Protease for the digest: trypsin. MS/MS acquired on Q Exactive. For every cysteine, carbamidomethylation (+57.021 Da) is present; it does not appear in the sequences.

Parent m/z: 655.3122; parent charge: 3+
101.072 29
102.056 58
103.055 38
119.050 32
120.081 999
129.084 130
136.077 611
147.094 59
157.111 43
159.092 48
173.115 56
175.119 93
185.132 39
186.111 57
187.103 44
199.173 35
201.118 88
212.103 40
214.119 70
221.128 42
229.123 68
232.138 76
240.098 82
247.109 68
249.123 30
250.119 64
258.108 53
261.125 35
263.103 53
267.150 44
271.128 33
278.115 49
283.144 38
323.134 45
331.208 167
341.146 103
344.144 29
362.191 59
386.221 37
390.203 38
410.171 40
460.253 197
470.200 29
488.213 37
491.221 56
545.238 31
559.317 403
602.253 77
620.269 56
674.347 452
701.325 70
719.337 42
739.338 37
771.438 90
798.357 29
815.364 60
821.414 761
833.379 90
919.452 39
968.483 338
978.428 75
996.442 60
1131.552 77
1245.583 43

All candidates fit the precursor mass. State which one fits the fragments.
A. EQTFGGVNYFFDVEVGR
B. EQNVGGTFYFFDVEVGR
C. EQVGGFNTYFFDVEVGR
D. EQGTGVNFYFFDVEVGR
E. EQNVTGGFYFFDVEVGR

(A)

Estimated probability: 99%
Annotated peaks: {"175.119": "y1", "232.138": "y2", "331.208": "y3", "460.253": "y4", "559.317": "y5", "674.347": "y6", "821.414": "y7", "968.483": "y8", "1131.552": "y9", "1245.583": "y10", "258.108": "b2", "620.269": "b6", "719.337": "b7", "833.379": "b8", "996.442": "b9", "240.098": "b2-H2O", "341.146": "b3-H2O", "488.213": "b4-H2O", "545.238": "b5-H2O", "602.253": "b6-H2O", "701.325": "b7-H2O", "815.364": "b8-H2O", "978.428": "b9-H2O", "102.056": "a1", "214.119": "int. VN", "221.128": "int. TF-CO", "249.123": "int. TF", "250.119": "int. NY-CO", "263.103": "int. FD", "278.115": "int. NY", "344.144": "int. DVE", "410.171": "int. FFD", "101.072": "Imm-Q", "120.081": "Imm-F", "136.077": "Imm-Y"}